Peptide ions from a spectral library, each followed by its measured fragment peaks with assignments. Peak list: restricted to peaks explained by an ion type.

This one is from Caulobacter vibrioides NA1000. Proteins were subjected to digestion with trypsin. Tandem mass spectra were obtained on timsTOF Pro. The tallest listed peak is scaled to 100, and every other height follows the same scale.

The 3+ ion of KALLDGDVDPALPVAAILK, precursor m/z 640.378
711.477	100 (y7)
927.474	42 (b9)
713.386	28 (b7)
824.552	22 (y8)
614.422	21 (y6)
812.453	19 (b8)
512.767	18 (b10++)
1095.565	16 (b11)
515.354	14 (y5)
356.242	13 (y7++)
452.284	11 (internal PVAAI)
992.651	9 (y10)
444.315	9 (y4)
260.197	7 (y2)
695.376	6 (b7-H2O)
909.461	5 (b9-H2O)
455.238	5 (b9-H2O++)
339.205	5 (internal PVAA)
Match confidence: 0.99

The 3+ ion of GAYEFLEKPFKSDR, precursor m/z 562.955
749.395	100 (y6)
1266.686	94 (y10)
1119.616	48 (y9)
1395.724	45 (y11)
780.403	21 (y12++ M+1)
877.487	20 (y7)
1006.530	20 (y8)
390.200	16 (internal EFL)
779.895	15 (y12++)
293.111	11 (internal YE)
652.344	11 (y5)
377.184	10 (y3)
265.118	7 (internal YE-CO)
440.183	7 (internal YEF)
689.364	6 (y11-H2O++)
421.167	5 (b4)
Match confidence: 0.99

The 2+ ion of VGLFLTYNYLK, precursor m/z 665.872
801.414	100 (y6)
914.494	74 (y7)
1061.558	26 (y8)
270.179	25 (b3)
537.311	15 (y4)
896.484	15 (y7-H2O)
700.364	14 (y5)
417.252	11 (b4)
1231.683	9 (y10)
522.280	9 (y8-H2O++)
613.371	7 (b6-H2O)
Match confidence: 0.99

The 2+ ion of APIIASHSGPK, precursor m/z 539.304
796.432	100 (y8)
683.348	87 (y7)
909.512	38 (y9)
612.308	37 (y6)
1077.605	27 (p)
388.219	19 (y4)
525.279	17 (y5)
395.264	13 (b4)
282.179	10 (b3)
324.226	9 (internal PII)
665.335	8 (y7-H2O)
778.420	6 (y8-H2O)
254.184	4 (a3)
367.268	4 (a4)
988.559	4 (y10-H2O)
301.184	4 (y3)
594.301	4 (y6-H2O)
383.169	3 (internal ASHS)
507.268	3 (y5-H2O)
244.161	2 (y2)
227.173	2 (internal II)
1006.566	2 (y10)
264.172	2 (b3-H2O)
Match confidence: 0.99